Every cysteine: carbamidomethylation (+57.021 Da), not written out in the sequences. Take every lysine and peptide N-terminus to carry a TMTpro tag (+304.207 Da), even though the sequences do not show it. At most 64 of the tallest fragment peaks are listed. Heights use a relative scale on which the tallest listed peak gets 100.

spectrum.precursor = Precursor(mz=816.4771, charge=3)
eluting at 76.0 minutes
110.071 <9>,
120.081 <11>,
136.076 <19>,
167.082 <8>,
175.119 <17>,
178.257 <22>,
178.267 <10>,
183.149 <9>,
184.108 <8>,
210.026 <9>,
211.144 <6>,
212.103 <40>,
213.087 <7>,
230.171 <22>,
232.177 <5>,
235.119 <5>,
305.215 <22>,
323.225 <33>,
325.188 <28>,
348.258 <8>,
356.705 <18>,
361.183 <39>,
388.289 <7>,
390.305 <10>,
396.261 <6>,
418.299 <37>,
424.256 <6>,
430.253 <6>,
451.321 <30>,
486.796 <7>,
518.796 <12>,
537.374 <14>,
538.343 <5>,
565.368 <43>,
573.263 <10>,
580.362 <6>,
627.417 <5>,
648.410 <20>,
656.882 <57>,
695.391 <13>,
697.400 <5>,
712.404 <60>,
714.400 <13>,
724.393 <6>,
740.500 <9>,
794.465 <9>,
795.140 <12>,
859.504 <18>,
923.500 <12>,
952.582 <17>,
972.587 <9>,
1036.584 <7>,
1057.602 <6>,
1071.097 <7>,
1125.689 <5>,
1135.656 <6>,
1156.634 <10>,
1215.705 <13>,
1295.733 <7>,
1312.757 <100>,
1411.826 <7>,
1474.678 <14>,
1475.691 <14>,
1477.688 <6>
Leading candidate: LFM[Oxidation]PNLVPPKIPDGER
Probability: 0.90
Mods: oxidation on M3
Calculated monoisotopic mass: 2446.3903 Da
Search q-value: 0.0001
Observed mass: 2446.409 Da
Order taken from the database: P4-N5, P9-I11, P12-D13, G14-E15
Fragment ions:
- y1, 175.119
- y3, 361.183
- y5, 573.263
- y8, 1215.705
- y9, 1312.757
- y9++, 656.882
- y10, 1411.826
- b1, 418.299
- b2, 565.368
- b3, 712.404
- b5, 923.500
- b6, 1036.584
- b7, 1135.656
- y9-NH3, 1295.733
- y13-H2O++, 859.504
- b6-CH4SO, 972.587
- a1, 390.305
- a2, 537.374
- prec-CH4SO+++, 795.140
- int(IP-CO), 183.149
- int(PN-CO), 184.108
- int(IP), 211.144
- int(PN), 212.103
- int(PD), 213.087
- int(PNL), 325.188
- int(PNLV), 424.256
- int(PPK), 627.417
- int(PPKI), 740.500
- int(PPKIPD), 952.582
- imm(F), 120.081
- intact tag, 305.215

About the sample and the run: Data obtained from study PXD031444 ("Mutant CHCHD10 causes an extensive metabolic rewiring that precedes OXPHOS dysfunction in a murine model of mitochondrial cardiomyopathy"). Species of origin: Mus musculus. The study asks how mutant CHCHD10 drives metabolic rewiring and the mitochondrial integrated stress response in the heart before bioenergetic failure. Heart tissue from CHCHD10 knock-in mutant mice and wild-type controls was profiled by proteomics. The digest was prepared with trypsin. The instrument in this experiment was Orbitrap Fusion Lumos; ions were fragmented by HCD.